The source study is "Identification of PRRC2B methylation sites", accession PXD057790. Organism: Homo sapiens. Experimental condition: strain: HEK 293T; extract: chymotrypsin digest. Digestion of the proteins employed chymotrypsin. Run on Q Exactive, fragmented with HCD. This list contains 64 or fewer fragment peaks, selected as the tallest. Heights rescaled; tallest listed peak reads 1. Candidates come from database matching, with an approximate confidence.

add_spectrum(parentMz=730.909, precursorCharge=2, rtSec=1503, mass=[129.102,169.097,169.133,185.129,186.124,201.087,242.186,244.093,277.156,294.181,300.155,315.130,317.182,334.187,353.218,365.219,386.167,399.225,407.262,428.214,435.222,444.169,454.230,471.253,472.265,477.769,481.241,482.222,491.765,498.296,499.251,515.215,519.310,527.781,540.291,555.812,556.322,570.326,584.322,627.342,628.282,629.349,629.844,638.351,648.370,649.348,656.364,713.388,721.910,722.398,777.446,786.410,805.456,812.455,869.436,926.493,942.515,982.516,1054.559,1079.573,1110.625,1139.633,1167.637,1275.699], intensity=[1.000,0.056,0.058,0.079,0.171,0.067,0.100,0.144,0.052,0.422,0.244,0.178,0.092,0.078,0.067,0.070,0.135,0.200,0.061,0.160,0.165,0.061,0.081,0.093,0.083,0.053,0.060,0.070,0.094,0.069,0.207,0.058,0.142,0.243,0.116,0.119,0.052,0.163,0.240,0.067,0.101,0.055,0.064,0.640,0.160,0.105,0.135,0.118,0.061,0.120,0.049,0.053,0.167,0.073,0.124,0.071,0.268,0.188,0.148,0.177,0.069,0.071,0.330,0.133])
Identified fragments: 294.181 is y2+ | 407.262 is y3+ | 805.456 is y7+ | 942.515 is y8+ | 1079.573 is y9+ | 540.291 is y9++ | 1275.699 is y11+ | 638.351 is y11++ | 186.124 is b2+ | 656.364 is b6+ | 713.388 is b7+ | 812.455 is b8+ | 926.493 is b9+ | 1054.559 is b10+ | 527.781 is b10++ | 1167.637 is b11+ | 584.322 is b11++ | 648.370 is b12++ | 277.156 is y2-NH3+ | 629.844 is y11-NH3++ | 169.097 is b2-NH3+ | 365.219 is b4-NH3+ | 721.910 is p-H2O++ | 722.398 is p-NH3++ | 242.186 is internal LK | 334.187 is internal PVH
Top candidate: GKPVHHGVNQLKF
Probability correct: 99%
Also possible: none in contention
Cleavages seen: 10 of 12 | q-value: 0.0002 | From protein: Large ribosomal subunit protein eL15 (RPL15, P61313) | Residues: 82-94 | Measured neutral mass: 1459.803 Da | Order taken from the database: G1-K2, P3-V4